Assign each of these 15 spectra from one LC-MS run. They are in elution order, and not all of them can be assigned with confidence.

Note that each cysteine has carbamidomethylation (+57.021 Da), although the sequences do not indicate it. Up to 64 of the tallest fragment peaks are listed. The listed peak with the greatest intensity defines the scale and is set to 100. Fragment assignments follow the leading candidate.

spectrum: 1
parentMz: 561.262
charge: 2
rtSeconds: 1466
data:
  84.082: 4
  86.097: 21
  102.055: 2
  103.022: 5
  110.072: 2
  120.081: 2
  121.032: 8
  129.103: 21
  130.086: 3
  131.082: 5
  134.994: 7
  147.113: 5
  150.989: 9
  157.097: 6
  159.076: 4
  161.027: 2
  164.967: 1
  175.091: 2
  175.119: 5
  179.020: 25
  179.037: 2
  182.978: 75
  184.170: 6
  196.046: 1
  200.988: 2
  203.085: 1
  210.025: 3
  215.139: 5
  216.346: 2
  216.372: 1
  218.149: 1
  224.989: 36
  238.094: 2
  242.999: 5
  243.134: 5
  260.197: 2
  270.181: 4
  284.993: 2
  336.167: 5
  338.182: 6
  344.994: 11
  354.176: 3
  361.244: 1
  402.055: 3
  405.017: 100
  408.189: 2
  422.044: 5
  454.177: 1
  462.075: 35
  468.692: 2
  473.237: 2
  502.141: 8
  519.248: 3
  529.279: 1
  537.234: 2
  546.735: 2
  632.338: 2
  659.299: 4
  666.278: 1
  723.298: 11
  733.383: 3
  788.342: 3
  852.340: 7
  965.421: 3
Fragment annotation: immonium K-NH3 84.082, immonium L/I 86.097, immonium E 102.055, a2 129.103, y1-NH3 130.086, y1 147.113, b2 157.097, b3 270.181, y3 408.189, y4-CH4SO 473.237, y4 537.234, y6-CH4SO 659.299, y5 666.278, y6 723.298, y7-CH4SO 788.342, y7 852.340, y8 965.421
Sequences that fit:
  GVIEGQ(deam)EM(ox)NK (0.90)
Matched intensity: 19%; Bond coverage: 7 of 9

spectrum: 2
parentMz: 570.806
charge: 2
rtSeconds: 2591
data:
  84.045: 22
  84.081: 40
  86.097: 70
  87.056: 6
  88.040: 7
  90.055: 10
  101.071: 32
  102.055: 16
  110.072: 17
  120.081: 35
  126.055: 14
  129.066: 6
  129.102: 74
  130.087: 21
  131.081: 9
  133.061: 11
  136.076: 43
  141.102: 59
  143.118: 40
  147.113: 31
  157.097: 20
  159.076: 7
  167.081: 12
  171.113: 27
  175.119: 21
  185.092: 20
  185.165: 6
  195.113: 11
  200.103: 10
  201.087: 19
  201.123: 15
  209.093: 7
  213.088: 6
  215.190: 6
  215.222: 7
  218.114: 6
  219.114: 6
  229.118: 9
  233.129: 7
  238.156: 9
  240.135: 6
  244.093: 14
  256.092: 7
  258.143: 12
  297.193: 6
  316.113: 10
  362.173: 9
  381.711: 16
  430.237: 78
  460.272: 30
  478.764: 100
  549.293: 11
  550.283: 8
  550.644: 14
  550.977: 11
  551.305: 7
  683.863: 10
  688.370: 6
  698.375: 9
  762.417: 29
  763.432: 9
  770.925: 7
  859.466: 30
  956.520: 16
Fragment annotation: immonium E-H2O 84.045, immonium E 102.055, immonium Y 136.076, a2 157.097, b2-H2O 167.081, y1 175.119, b2 185.092, y6²⁺ 381.711, y7²⁺ 430.237, y8²⁺ 478.764, y6 762.417, y7 859.466, y8 956.520
Sequences that fit:
  PSPPPVEYVR (0.60)

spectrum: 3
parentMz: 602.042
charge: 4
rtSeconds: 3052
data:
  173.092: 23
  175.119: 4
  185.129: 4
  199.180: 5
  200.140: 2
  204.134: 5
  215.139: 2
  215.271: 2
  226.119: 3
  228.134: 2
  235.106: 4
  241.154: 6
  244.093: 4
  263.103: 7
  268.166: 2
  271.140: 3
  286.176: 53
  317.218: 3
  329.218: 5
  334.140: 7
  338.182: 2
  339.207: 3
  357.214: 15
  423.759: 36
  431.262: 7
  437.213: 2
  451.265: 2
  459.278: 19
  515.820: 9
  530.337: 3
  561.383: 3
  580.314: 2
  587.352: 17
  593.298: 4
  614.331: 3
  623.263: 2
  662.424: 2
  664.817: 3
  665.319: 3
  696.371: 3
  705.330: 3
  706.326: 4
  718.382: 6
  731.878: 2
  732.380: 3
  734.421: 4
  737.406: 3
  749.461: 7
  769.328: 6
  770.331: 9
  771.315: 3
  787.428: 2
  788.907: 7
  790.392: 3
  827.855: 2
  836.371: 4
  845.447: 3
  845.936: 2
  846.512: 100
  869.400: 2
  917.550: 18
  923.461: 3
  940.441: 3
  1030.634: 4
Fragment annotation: y2 204.134, y3 317.218, y4 431.262, b4 437.213, y6 587.352, b12²⁺ 664.817, b12²⁺ iso1 665.319, y7 734.421, b16-NH3²⁺ 827.855, b16²⁺ 836.371
Sequences that fit:
  ADLHGSNKNYIDNGGDFGVNLGK (0.90)
Matched intensity: 10%; Bond coverage: 7 of 22

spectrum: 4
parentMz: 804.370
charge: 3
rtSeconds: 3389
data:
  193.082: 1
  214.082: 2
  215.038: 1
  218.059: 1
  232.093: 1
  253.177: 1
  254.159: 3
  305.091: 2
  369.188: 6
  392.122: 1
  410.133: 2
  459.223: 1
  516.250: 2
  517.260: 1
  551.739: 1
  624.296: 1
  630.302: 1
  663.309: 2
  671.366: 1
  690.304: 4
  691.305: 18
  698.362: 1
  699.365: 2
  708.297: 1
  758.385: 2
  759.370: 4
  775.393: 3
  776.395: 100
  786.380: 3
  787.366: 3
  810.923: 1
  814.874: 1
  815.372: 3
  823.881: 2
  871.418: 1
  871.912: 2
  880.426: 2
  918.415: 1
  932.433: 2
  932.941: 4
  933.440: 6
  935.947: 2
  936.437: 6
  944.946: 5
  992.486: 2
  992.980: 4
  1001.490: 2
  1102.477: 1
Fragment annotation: y2 193.082, y3-H2O 232.093, y4-H2O 392.122, y4 410.133, b14-H2O²⁺ 814.874, b14-NH3²⁺ 815.372, b14²⁺ 823.881, b15-H2O²⁺ 871.418, b15-NH3²⁺ 871.912, b15²⁺ 880.426, b16-H2O²⁺ 935.947, b16-NH3²⁺ 936.437, b16²⁺ 944.946, b17-H2O²⁺ 992.486, b17-NH3²⁺ 992.980, b17²⁺ 1001.490
Sequences that fit:
  QCSKDSPNYDRPVVLELCGSS (0.90)
Matched intensity: 17%; Bond coverage: 5 of 20

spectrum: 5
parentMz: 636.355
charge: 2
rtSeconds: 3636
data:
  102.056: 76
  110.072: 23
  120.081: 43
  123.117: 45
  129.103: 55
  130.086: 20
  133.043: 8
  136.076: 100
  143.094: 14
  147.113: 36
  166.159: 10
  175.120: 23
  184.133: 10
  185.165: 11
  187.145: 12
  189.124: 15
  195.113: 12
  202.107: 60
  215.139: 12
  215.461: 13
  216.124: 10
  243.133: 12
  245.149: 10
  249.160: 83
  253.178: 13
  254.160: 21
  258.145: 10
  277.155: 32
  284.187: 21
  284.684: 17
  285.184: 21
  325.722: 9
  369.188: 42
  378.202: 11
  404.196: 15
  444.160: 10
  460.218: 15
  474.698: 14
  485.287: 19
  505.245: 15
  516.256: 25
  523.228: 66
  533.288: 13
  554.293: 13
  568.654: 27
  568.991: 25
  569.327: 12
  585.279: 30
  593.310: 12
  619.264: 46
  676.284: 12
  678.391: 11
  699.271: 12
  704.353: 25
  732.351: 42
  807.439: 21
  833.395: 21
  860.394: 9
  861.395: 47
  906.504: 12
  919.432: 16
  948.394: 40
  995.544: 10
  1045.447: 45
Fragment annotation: -
Sequences that fit: unidentified

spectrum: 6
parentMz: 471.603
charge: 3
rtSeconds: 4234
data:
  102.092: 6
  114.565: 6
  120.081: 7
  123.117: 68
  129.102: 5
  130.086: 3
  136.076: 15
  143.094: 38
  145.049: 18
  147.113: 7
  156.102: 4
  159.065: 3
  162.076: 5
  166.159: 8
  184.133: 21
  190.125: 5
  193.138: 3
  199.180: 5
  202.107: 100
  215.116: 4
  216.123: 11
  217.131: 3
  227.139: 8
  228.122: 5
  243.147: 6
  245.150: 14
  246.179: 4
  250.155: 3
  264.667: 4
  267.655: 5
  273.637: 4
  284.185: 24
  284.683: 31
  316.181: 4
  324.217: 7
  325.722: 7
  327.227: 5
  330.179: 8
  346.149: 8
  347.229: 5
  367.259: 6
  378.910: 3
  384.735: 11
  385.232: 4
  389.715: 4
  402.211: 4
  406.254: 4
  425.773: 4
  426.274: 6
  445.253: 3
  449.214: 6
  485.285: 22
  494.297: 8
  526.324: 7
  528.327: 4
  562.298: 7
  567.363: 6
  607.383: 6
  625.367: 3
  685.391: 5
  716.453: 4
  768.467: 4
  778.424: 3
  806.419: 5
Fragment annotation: immonium F 120.081, y1-H2O 129.102, y1-NH3 130.086, immonium Y 136.076, y1 147.113, y2 246.179, b5²⁺ 330.179, y3 347.229, b3 449.214, y4 494.297, b4 562.298, y5 607.383, y10²⁺ 625.367, a6 778.424, b6 806.419
Sequences that fit:
  YERIPFLFTVK (0.90)
Matched intensity: 15%; Bond coverage: 9 of 10

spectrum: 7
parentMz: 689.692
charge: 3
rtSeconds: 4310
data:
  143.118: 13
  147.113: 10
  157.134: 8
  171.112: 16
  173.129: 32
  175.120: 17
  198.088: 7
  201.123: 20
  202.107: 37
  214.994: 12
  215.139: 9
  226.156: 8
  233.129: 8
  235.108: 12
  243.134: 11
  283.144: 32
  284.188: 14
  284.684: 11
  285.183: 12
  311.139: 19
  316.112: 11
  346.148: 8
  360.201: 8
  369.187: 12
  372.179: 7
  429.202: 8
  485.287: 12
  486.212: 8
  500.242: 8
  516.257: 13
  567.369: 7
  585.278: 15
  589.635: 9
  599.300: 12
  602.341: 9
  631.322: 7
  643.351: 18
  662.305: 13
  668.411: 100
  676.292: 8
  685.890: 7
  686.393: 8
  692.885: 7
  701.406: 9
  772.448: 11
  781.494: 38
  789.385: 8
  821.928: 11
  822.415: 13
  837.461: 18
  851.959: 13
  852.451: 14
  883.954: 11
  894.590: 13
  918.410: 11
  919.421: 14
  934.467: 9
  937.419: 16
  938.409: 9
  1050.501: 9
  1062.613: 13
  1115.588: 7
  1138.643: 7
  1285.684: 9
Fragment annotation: y1 175.120, a2 283.144, b2 311.139, y4 360.201, y6 602.341, y13²⁺ 643.351, y14²⁺ 692.885, y7 701.406, y8 772.448, y16²⁺ 821.928, y11 1115.588, y13 1285.684
Sequences that fit:
  YFIEEVGLDDLAVNKGAGR isolated at M+1 (0.99)
Matched intensity: 18%; Bond coverage: 10 of 18

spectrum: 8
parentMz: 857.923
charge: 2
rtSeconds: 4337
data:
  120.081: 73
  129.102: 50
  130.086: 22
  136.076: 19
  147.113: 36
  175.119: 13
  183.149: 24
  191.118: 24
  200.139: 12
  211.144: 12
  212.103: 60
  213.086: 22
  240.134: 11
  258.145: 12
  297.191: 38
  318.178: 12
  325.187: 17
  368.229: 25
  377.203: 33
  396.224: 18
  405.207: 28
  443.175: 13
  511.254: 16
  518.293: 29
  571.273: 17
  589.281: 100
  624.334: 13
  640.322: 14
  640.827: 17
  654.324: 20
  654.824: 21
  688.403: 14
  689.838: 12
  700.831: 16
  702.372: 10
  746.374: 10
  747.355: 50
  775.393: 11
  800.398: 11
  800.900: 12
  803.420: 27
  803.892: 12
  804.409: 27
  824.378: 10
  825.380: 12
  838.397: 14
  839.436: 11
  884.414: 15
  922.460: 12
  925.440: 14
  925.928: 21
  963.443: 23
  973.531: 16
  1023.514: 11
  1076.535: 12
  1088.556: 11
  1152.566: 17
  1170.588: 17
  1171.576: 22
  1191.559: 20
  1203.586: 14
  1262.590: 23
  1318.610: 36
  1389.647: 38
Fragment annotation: y1-H2O 129.102, y1-NH3 130.086, y1 147.113, b3 212.103, int. LSG-H2O 240.134, int. LSG 258.145, a4 297.191, y3 318.178, b4 325.187, a5 368.229, b5 396.224, y4 405.207, b6 511.254, y5 518.293, y7 688.403, y16²⁺ 800.398, y16²⁺ iso1 800.900, y8 803.420, y10 973.531, y11 1088.556, y12 1203.586, y13 1318.610, y14 1389.647
Sequences that fit:
  GGPLADDDGLDAVLSGNK isolated at M+1 (0.99)
Matched intensity: 39%; Bond coverage: 13 of 17

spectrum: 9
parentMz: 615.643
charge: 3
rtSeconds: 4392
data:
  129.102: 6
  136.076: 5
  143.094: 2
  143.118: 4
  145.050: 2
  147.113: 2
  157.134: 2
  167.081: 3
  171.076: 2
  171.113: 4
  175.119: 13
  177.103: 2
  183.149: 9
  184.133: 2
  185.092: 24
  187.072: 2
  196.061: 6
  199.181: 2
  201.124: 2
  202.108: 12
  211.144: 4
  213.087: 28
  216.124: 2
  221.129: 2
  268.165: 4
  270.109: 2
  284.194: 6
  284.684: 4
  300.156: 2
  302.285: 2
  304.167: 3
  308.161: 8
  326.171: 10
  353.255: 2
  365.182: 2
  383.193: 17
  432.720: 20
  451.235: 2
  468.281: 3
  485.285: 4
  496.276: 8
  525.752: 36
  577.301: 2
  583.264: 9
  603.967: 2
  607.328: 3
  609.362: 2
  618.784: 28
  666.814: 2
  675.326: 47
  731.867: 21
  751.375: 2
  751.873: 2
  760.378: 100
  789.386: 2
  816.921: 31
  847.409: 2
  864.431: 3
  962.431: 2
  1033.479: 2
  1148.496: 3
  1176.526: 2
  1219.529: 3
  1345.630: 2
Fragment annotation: int. LG-CO 143.118, int. LG 171.113, y1 175.119, int. PL-CO 183.149, a2 185.092, int. AD 187.072, int. PL 211.144, b2 213.087, int. PLG 268.165, int. LAD 300.156, b3-H2O 308.161, b3 326.171, b4-H2O 365.182, b4 383.193, y6²⁺ 432.720, y3 451.235, a5 468.281, b5 496.276, y8²⁺ 525.752, y15³⁺ 577.301, y9²⁺ 583.264, y4 607.328, b6 609.362, y10²⁺ 618.784, y11-NH3²⁺ 666.814, y11²⁺ 675.326, y12²⁺ 731.867, y13-H2O²⁺ 751.375, y13-NH3²⁺ 751.873, y13²⁺ 760.378, y14²⁺ 816.921, y6-NH3 847.409, y6 864.431, y7-NH3 962.431, y8-NH3 1033.479, y9-NH3 1148.496, y10-NH3 1219.529
Sequences that fit:
  DPLGLLADADQERFER (0.99)
Matched intensity: 85%; Bond coverage: 12 of 15

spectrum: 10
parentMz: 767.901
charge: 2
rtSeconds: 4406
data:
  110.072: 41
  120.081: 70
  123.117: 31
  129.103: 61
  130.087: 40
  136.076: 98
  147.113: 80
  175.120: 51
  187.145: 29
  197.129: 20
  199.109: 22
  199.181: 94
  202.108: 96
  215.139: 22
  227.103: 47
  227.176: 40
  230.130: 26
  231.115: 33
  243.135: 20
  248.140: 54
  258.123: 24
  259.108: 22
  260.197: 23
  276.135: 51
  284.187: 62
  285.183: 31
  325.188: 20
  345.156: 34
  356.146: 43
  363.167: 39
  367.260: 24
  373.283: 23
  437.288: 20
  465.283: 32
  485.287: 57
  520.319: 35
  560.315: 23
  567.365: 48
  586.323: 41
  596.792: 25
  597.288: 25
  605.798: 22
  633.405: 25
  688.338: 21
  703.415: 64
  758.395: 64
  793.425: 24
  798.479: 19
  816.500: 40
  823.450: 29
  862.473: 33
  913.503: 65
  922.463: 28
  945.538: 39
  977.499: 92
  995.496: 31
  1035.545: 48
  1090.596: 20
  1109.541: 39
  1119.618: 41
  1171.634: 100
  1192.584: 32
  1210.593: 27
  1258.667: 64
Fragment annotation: immonium F 120.081, y1 175.120, a2 248.140, b2-H2O 258.123, b2-NH3 259.108, b2 276.135, b3-H2O 345.156, int. PEE 356.146, b3 363.167, y10²⁺ 586.323, y6 703.415, precursor-H2O²⁺ 758.395, y7-H2O 798.479, y7 816.500, y8 945.538, y10 1171.634, y11 1258.667
Sequences that fit:
  QFSPEEISSQILR isolated at M+1 (0.99)
Matched intensity: 31%; Bond coverage: 6 of 12

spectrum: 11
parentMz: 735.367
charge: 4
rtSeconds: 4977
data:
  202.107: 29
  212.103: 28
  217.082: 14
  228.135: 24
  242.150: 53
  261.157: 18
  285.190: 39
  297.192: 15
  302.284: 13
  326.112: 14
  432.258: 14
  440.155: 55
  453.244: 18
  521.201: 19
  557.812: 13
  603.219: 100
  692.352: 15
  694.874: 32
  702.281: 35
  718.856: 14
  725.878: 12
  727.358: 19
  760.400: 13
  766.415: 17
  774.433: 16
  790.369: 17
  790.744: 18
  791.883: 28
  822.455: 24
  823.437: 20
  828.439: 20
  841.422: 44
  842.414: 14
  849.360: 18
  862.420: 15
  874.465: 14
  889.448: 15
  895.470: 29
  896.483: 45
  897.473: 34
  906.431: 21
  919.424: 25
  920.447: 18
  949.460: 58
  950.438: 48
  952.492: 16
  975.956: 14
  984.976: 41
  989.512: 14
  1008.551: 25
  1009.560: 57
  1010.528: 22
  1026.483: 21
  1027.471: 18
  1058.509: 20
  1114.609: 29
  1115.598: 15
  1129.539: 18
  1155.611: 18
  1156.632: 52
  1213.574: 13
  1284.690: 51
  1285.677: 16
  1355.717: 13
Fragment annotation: b3 212.103, y2 261.157, b5 453.244, y12-NH3²⁺ 718.856, y12²⁺ 727.358, y7 760.400, y13²⁺ 791.883, b9 822.455, y14²⁺ 841.422, y8 889.448, y16²⁺ 949.460, b10-NH3 952.492, y17-H2O²⁺ 975.956, y17²⁺ 984.976, y9 1026.483, y18²⁺ 1058.509, y20²⁺ 1129.539, b14 1355.717
Sequences that fit:
  GGPLQVQAAFASEVEQLWHEGGQKENK isolated at M+1 (0.85)
  GGPLQVQ(deam)AAFASEVEQLWHEGGQKENK (0.15)
Either deamidation, or the instrument picked a heavier isotope.
Matched intensity: 26%; Bond coverage: 13 of 26

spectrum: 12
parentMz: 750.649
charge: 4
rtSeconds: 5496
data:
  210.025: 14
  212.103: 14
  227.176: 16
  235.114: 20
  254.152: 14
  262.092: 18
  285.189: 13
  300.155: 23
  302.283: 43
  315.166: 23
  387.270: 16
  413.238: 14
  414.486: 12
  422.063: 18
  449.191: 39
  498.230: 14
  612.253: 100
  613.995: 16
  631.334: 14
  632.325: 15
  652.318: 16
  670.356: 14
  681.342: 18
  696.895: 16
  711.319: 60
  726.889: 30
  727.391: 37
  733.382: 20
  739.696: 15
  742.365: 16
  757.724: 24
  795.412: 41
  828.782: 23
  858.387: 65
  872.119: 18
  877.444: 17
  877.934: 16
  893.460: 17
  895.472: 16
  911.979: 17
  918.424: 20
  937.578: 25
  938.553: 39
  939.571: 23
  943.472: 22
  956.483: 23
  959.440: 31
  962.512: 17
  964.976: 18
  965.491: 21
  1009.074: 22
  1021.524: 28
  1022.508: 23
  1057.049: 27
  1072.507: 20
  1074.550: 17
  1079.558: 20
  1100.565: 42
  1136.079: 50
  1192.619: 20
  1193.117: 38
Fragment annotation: b3 315.166, y3 387.270, int. IAEV 413.238, y5 631.334, y17³⁺ 681.342, b7 727.391, y13-H2O²⁺ 733.382, y20³⁺ 757.724, y21³⁺ 795.412, y16-NH3²⁺ 956.483, y16²⁺ 964.976, y17²⁺ 1021.524, y18²⁺ 1057.049, y19²⁺ 1100.565, y20²⁺ 1136.079, y21²⁺ 1192.619, y21²⁺ iso1 1193.117
Sequences that fit:
  SNIAEVLASALCERQPGLTDKIEDVLR isolated at M+2 (0.90)
Matched intensity: 30%; Bond coverage: 9 of 26

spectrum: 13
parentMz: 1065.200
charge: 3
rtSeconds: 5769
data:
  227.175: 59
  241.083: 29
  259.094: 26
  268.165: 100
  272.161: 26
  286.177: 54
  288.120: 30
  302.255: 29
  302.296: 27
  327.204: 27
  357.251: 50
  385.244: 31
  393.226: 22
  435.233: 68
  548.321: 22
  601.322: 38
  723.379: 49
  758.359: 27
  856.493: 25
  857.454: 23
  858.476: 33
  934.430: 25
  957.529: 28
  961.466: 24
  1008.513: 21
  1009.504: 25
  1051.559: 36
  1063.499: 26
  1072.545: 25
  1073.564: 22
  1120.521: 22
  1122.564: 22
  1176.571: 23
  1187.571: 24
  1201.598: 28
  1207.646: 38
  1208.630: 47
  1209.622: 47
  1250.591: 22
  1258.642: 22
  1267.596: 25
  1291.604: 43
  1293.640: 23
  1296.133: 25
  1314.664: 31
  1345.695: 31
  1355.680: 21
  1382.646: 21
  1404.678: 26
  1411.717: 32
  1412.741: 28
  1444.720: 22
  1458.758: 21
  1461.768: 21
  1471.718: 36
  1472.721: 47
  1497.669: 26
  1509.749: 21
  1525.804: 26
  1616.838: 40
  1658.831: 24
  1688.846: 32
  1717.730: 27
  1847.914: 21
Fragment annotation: b3-H2O 268.165, int. TAV 272.161, b3 286.177, y3-H2O 288.120, a4 357.251, b4 385.244, b6 601.322, y8 934.430, b19²⁺ 1008.513, y9 1063.499, y10 1176.571, y11 1291.604, y23²⁺ 1296.133, b24²⁺ 1314.664, b13 1345.695, y26-H2O²⁺ 1444.720, b14 1458.758
Sequences that fit:
  ITAVTDPDGFKTVLVDEVDIEKELEEESA isolated at M+2 (0.90)
Matched intensity: 30%; Bond coverage: 10 of 28

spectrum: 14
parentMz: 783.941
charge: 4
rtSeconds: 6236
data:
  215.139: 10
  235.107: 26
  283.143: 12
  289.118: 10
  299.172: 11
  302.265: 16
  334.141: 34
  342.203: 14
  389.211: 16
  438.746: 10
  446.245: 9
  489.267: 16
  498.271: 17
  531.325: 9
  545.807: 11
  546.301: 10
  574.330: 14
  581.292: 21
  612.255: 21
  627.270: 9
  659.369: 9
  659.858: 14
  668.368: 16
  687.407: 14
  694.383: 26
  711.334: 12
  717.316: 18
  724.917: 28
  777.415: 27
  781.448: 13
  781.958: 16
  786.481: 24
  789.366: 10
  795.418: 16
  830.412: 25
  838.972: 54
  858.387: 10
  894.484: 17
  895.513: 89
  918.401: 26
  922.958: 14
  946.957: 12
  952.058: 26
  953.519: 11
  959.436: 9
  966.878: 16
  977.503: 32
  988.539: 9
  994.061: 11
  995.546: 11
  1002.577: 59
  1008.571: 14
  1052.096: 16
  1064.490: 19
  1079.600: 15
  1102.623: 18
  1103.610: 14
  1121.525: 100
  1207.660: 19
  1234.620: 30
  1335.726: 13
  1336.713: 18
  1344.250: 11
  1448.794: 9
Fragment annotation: b2 235.107, int. ILD 342.203, b5 546.301, int. PLTGPD 581.292, y11-H2O²⁺ 659.369, y11-NH3²⁺ 659.858, y11²⁺ 668.368, y12²⁺ 724.917, y13²⁺ 781.448, y14²⁺ 838.972, y15²⁺ 895.513, y16²⁺ 952.058, y17-NH3²⁺ 994.061, y17²⁺ 1002.577, y8 1008.571, y18²⁺ 1052.096, y9 1079.600, y19²⁺ 1102.623, y10 1207.660, y11 1335.726, y24²⁺ 1344.250, y12 1448.794
Sequences that fit:
  AYPLTGPDLTVTILDLIQQASNYKQLKK isolated at M+1 (0.99)
Matched intensity: 40%; Bond coverage: 15 of 27

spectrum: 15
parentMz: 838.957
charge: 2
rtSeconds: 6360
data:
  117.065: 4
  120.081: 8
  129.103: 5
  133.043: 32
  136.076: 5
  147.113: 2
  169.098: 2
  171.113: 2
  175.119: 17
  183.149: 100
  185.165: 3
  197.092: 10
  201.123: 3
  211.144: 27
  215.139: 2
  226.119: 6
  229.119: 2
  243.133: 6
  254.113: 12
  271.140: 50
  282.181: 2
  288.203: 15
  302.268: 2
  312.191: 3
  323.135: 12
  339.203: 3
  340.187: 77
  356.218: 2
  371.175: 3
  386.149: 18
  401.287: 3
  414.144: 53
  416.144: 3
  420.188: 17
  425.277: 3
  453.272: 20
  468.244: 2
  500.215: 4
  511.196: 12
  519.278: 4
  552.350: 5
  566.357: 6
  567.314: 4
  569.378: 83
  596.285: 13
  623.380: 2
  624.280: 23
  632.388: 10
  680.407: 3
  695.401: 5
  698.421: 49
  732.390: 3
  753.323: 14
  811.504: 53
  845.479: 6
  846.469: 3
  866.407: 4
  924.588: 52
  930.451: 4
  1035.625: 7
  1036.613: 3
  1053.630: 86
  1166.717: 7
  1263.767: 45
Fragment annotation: immonium C(cam) 133.043, a2 169.098, y1 175.119, int. PI-CO 183.149, b2 197.092, int. PI 211.144, int. IE-CO 215.139, a3 226.119, int. IE 243.133, b3 254.113, int. PAI 282.181, y2 288.203, int. PIE 340.187, int. IEL 356.218, int. CPI 371.175, a4 386.149, y3 401.287, b4 414.144, int. PIEL 453.272, int. CPIE 500.215, b5 511.196, y5-NH3 552.350, int. PIELL 566.357, y5 569.378, a6 596.285, y11-H2O²⁺ 623.380, b6 624.280, y11²⁺ 632.388, y6-H2O 680.407, int. PIELLE 695.401, y6 698.421, b7 753.323, y7 811.504, b8 866.407, y8 924.588, y9-H2O 1035.625, y9-NH3 1036.613, y9 1053.630, y10 1166.717, y11 1263.767
Sequences that fit:
  VN(-nh3)GCPIELLEPAILR (0.70)

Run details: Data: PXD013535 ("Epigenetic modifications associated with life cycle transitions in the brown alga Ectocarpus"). Sample species: Ectocarpus siliculosus. Experimental condition: strain: Ec32; material: histones from isolated nuclei; extract: acid-extracted histones, SDS-PAGE gel band, protease digest. Digestion enzyme: trypsin. Instrument: Q Exactive HF-X; fragmentation: HCD.